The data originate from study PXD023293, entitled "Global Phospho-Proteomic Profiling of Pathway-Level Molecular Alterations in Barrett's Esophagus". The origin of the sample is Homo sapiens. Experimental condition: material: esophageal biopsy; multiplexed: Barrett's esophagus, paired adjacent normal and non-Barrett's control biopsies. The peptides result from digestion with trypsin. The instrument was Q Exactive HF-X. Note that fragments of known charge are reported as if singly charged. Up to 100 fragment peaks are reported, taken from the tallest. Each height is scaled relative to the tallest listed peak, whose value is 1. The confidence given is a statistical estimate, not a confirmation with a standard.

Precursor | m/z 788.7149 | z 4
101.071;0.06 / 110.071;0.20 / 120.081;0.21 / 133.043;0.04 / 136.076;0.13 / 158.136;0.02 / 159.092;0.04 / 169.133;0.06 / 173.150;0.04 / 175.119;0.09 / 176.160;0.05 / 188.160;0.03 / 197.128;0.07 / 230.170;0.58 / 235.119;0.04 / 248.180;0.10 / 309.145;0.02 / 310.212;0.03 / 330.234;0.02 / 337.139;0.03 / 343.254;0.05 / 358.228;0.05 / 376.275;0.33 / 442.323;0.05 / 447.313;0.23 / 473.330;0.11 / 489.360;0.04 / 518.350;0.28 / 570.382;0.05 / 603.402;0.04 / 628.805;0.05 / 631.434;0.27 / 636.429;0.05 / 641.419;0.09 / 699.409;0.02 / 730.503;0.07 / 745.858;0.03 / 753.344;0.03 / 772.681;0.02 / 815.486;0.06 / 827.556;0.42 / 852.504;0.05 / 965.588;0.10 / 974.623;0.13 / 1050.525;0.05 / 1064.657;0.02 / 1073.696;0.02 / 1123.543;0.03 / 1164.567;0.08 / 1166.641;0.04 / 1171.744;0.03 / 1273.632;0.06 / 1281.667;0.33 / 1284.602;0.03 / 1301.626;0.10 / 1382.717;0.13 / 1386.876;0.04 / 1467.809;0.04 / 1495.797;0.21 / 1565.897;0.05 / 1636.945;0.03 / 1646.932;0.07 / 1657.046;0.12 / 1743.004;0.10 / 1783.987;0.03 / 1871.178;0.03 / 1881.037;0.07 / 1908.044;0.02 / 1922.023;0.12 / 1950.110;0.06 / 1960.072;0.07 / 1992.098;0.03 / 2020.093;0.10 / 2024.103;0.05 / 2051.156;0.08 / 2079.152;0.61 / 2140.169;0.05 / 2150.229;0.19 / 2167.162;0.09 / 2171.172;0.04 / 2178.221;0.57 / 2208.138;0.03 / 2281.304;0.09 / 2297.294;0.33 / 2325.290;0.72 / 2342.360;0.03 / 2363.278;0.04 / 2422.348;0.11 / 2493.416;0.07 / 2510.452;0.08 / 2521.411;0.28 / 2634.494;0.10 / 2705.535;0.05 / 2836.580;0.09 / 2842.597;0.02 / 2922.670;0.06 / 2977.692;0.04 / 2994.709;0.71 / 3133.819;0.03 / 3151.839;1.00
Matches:
  (+229.16)-QC(+57.02)QYK(+229.16)DTLPK(+229.16)EVFPVLAAK(+229.16) (0.99)
Mods: a TMT 6/10/11-plex tag on the N-terminus, carbamidomethylation on C2, a TMT 6/10/11-plex tag on K5, a TMT 6/10/11-plex tag on K10 and a TMT 6/10/11-plex tag on K19
Chemical formula: C134[13C]16H243N29[15N]4O37S
Theoretical neutral mass: 3150.8287 Da
Precursor mass error: +0.6 ppm
Explained intensity: 67%
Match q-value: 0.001
Protein: Programmed cell death 6-interacting protein (PDCD6IP, Q8WUM4)
Labelled peaks: 101.07 (Imm-Q) | 120.08 (Imm-F) | 133.04 (Imm-C(cam)) | 136.08 (Imm-Y) | 169.13 (int PV-CO) | 197.13 (int PV) | 230.17 (whole tag) | 310.21 (int PVL) | 330.23 (a1) | 358.23 (b1) | 376.28 (y1) | 447.31 (y2) | 518.35 (y3) | 631.43 (y4) | 699.41 (y18⁴⁺) | 730.50 (y5) | 827.56 (y6) | 974.62 (y7) | 1073.70 (y8) | 1166.64 (b5) | 1281.67 (b6) | 1382.72 (b7) | 1467.81 (a8) | 1495.80 (b8) | 1657.05 (y11) | 1871.18 (y13) | 1950.11 (b10) | 2051.16 (a11) | 2079.15 (b11) | 2150.23 (a12) | 2178.22 (b12) | 2297.29 (a13) | 2325.29 (b13) | 2422.35 (b14) | 2493.42 (a15) | 2521.41 (b15) | 2634.49 (b16) | 2705.54 (b17) | 3151.84 (precursor)